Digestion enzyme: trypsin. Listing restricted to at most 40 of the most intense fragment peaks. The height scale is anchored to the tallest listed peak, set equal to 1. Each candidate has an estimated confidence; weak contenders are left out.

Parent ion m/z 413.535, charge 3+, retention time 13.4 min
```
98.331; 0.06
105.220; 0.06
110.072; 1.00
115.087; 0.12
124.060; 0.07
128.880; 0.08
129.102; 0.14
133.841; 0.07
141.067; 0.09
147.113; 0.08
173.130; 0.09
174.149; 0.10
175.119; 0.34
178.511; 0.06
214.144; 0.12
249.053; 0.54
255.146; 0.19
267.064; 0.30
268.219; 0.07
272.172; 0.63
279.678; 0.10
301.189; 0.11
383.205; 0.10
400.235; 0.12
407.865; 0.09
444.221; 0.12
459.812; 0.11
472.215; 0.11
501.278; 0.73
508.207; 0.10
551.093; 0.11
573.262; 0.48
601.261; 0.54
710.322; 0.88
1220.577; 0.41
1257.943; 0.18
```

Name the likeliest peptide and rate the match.
ADREEHTQPR
Posterior probability: 99%

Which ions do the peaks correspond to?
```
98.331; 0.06 ?
105.220; 0.06 ?
110.072; 1.00 imm(H)
115.087; 0.12 ?
124.060; 0.07 ?
128.880; 0.08 ?
129.102; 0.14 ?
133.841; 0.07 ?
141.067; 0.09 ?
147.113; 0.08 ?
173.130; 0.09 ?
174.149; 0.10 ?
175.119; 0.34 y1
178.511; 0.06 ?
214.144; 0.12 ?
249.053; 0.54 ?
255.146; 0.19 y2-NH3
267.064; 0.30 ?
268.219; 0.07 ?
272.172; 0.63 y2
279.678; 0.10 ?
301.189; 0.11 ?
383.205; 0.10 y3-NH3
400.235; 0.12 y3
407.865; 0.09 ?
444.221; 0.12 a4
459.812; 0.11 ?
472.215; 0.11 b4
501.278; 0.73 y4
508.207; 0.10 ?
551.093; 0.11 ?
573.262; 0.48 a5
601.261; 0.54 b5
710.322; 0.88 ?
1220.577; 0.41 ?
1257.943; 0.18 ?
```

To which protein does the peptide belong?
LIM domain and actin-binding protein 1 (Lima1, F1LR10), residues 118 to 127; number of other genes with the same peptide: 1.

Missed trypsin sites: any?
Yes; the enzyme missed 1, after R3.

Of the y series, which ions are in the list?
y1, y2, y3 and y4.